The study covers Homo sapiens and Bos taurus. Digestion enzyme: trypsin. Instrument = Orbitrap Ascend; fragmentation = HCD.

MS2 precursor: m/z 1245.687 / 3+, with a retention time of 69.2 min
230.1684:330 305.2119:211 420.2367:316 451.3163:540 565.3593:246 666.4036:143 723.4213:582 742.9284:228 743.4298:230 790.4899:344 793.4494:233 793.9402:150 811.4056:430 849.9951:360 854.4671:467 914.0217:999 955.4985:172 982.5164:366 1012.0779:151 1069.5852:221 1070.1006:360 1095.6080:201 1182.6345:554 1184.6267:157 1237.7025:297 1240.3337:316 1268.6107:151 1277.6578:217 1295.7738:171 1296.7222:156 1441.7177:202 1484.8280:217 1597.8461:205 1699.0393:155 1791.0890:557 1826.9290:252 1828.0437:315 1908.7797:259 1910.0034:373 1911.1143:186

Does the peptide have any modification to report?
Yes. Modification(s): a TMTpro tag on the N-terminus, a TMTpro tag on K6 and a TMTpro tag on K25.

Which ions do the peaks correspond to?
mz,ion
451.3163,y1 +K[TMTpro]
565.3593,y2 +N
666.4036,y3 +T
723.4213,y4 +G
854.4671,y5 +M
982.5164,y6 +Q
1095.6080,y7 +L
1182.6345,y8 +S
1597.8461,y12
420.2367,b1 +[TMTpro]-D
811.4056,b4 +IYD
1484.8280,b7 +QK[TMTpro]L
742.9284,b7(2+)
793.4494,b8(2+) +T
849.9951,b9(2+) +L
914.0217,b10(2+) +Q
1012.0779,b12(2+) +PV
1069.5852,b13(2+) +D
305.2119,cleaved tag
743.4298,b7(2+) M+1

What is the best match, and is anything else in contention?
  [TMTpro]-DIYDQK[TMTpro]LTLQPVDNSTISLQMGTNK[TMTpro], probability 90%